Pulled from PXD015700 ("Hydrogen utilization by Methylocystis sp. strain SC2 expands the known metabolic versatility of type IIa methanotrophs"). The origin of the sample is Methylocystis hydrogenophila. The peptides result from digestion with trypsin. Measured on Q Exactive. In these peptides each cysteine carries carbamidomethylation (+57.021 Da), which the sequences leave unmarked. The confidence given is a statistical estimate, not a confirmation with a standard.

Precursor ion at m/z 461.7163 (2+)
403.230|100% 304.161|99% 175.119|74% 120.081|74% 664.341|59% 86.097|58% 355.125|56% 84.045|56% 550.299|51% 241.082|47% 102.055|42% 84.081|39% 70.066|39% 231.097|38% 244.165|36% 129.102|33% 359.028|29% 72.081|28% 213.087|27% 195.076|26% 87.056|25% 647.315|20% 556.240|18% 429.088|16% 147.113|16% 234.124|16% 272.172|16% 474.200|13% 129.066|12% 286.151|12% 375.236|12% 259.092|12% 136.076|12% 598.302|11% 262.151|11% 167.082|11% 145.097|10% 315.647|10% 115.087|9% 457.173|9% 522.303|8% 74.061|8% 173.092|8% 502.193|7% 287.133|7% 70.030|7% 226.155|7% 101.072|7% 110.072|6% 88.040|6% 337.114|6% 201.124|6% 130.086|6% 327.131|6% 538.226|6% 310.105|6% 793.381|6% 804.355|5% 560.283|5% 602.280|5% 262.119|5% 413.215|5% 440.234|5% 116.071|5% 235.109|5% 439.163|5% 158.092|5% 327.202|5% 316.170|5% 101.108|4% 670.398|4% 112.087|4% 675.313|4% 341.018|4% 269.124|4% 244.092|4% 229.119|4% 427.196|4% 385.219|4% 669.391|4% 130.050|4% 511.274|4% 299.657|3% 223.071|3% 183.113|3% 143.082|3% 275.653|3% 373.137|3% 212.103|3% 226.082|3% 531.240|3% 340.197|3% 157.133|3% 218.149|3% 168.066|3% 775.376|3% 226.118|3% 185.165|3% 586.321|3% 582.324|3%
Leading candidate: EENFVER
Confidence in the match: 99%
PTMs: none
Calculated mass: 921.4192 Da
Error: -1.3 ppm
Share of listed intensity explained: 56%
Order not shown by the fragments: none
Assigned peaks: Imm-V 72.081, Imm-E-H2O 84.045, Imm-N 87.056, a1 102.055, Imm-R-NH3 112.087, Imm-F 120.081, y1-NH3 158.092, y1 175.119, int VE-CO 201.124, int EN-H2O 226.082, int VE 229.119, a2 231.097, int NF-CO 234.124, b2-H2O 241.082, int EN 244.092, b2 259.092, int NF 262.119, y4^2 275.653, y2-H2O 286.151, y2-NH3 287.133, y2 304.161, b3-H2O 355.125, b3 373.137, y3-H2O 385.219, y3 403.230, b4-H2O 502.193, y4 550.299, y5-NH3 647.315, y5 664.341, y6-H2O 775.376, y6 793.381